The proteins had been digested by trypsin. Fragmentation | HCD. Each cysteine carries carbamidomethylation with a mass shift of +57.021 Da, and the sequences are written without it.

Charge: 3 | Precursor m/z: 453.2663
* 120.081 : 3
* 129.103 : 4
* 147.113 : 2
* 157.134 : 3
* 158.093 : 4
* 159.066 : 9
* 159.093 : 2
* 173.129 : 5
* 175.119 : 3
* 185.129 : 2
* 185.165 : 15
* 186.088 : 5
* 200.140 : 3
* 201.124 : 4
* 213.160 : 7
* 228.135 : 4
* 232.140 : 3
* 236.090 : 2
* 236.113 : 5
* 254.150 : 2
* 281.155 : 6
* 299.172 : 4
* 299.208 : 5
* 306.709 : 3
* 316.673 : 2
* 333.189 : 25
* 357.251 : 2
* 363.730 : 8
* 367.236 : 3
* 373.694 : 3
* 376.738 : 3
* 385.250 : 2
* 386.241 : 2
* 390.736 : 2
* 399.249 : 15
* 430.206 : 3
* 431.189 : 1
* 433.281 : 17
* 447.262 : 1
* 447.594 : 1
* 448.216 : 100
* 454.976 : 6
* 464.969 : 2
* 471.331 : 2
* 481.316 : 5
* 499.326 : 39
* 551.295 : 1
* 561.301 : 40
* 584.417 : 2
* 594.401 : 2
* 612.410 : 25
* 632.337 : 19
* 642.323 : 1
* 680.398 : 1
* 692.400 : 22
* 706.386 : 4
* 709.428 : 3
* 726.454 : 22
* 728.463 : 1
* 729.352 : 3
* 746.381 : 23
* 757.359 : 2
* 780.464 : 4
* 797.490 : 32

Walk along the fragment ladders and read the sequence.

Precursor neutral mass is 1356.777 Da (m/z 453.2663, charge state 3+).

From a start of water plus a proton (19.018), the y ions read from the C-terminal end:
y1 175.119: +156.101 = R
y2 232.140: +57.021 = G
y3 333.189: +101.049 = T
y4 448.216: +115.027 = D
y5 561.301: +113.085 = L/I
y6 632.337: +71.036 = A
y7 746.381: +114.044 = N
Step from the final y ion to the whole peptide (MH+): 611.40 = a gap of unknown composition

Starting from a proton (1.007), the b series reads from the N-terminus:
b2 200.140: +199.133 = a gap that may be A + K (this step gives no order)
b3 299.208: +99.068 = V
b4 386.241: +87.033 = S
b5 499.326: +113.085 = L/I
b6 612.410: +113.084 = L/I
b7 726.454: +114.044 = N
b8 797.490: +71.036 = A

From these steps alone: <199.133>VSLLNALDTGR. L is written for L/I.

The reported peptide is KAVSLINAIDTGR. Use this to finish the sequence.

KA accounts for the 199.133 gap (calc. 199.132).
The peptide's calculated mass is 1356.773 Da.

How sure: 0.99
Peaks accounted for:
175.119	y(1) +R
232.140	y(2) +G
333.189	y(3) +T
448.216	y(4) +D
561.301	y(5) +I
281.155	y(5)²⁺
632.337	y(6) +A
316.673	y(6)²⁺
746.381	y(7) +N
373.694	y(7)²⁺
200.140	b(2) +KA
299.208	b(3) +V
386.241	b(4) +S
499.326	b(5) +L
612.410	b(6) +I
306.709	b(6)²⁺
726.454	b(7) +N
363.730	b(7)²⁺
797.490	b(8) +A
399.249	b(8)²⁺
158.093	y(1)-NH3
430.206	y(4)-H2O
431.189	y(4)-NH3
729.352	y(7)-NH3
481.316	b(5)-H2O
594.401	b(6)-H2O
709.428	b(7)-NH3
780.464	b(8)-NH3
390.736	b(8)-NH3²⁺
471.331	a(5)
584.417	a(6)
447.262	precursor-H2O³⁺
447.594	precursor-NH3³⁺
157.134	int. AI-CO
173.129	int. SL-CO
185.129	int. AI
186.088	int. NA
201.124	int. SL
228.135	int. IN
299.172	int. INA